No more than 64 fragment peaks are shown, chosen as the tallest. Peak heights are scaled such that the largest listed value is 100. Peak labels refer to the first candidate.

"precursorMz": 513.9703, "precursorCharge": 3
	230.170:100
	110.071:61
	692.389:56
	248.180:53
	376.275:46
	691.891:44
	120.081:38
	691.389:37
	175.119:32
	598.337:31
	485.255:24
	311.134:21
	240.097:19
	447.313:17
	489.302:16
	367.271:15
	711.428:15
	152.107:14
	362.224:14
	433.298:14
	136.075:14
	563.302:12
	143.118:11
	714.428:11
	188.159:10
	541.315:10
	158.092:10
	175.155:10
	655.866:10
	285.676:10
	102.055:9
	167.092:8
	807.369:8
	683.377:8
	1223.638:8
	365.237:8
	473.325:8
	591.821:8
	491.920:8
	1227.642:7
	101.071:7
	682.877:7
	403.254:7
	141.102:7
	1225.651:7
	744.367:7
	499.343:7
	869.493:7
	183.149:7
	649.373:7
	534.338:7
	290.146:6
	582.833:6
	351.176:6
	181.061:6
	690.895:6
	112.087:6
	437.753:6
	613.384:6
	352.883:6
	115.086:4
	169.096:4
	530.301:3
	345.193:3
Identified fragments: intact tag at 230.17; y1 at 376.28; F immonium at 120.08; y4++ at 489.30; y2++ at 367.27; b3 at 563.30; E immonium at 102.06; b5 at 807.37
Best hit: (tmt)-FADEDK(tmt)K(tmt)
Confidence: fairly high
Modified residues: a TMT 6/10/11-plex tag on the N-terminus, a TMT 6/10/11-plex tag on K6 and a TMT 6/10/11-plex tag on K7
Theoretical neutral mass: 1538.8913 Da
Share of listed intensity explained: 24%
Protein: Chaperone protein DnaK (dnaK, A0A222EV40)
Position in protein: 521-527
Protein's organism: Qipengyuania flava
Residues whose order the peaks leave open: F1-D3, E4-D5

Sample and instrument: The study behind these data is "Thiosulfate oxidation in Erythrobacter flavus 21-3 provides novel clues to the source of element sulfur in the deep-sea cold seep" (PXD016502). The sample was prepared from Qipengyuania flava. Recorded for this sample: strain: 21-3; genome: CP032228; material: cells; genotype: wild type; medium: 2216E marine broth in artificial seawater. Proteolytic enzyme: trypsin. Mass spectrometer: Q Exactive Plus. Fragmentation method: HCD.